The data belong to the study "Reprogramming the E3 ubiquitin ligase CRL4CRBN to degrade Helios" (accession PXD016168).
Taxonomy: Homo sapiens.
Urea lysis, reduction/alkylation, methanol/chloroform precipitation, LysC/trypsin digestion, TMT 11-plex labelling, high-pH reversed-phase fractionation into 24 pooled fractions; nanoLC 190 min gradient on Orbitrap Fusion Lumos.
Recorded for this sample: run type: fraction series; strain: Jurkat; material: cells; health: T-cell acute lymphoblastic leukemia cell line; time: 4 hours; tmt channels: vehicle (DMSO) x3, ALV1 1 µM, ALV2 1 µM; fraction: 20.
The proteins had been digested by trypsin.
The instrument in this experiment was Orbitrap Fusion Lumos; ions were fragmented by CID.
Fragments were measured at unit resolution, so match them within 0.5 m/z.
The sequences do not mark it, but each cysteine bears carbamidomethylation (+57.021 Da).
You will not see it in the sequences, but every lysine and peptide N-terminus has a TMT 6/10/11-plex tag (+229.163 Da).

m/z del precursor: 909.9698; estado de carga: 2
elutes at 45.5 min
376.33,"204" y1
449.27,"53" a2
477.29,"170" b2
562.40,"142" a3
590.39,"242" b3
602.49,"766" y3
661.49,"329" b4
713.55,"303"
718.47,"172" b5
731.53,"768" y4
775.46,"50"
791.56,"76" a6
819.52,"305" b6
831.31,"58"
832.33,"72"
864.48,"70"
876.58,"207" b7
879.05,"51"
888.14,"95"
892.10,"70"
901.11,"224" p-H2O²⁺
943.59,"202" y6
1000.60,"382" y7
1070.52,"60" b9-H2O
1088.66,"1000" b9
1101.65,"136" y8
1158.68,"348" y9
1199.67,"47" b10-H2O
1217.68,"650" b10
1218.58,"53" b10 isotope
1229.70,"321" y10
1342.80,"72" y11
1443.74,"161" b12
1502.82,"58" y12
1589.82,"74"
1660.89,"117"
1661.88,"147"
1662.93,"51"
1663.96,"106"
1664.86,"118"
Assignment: SCIAGTGPDEPEK
Match confidence: 0.99
PTMs: only the fixed ones | Chemical formula: C71[13C]8H129N17[15N]2O27S | Mass error: +0.8 ppm | From protein: SWI/SNF complex subunit SMARCC1 (SMARCC1, Q92922) | Taxon: Homo sapiens | Order not shown by the fragments: P8-D9, P11-E12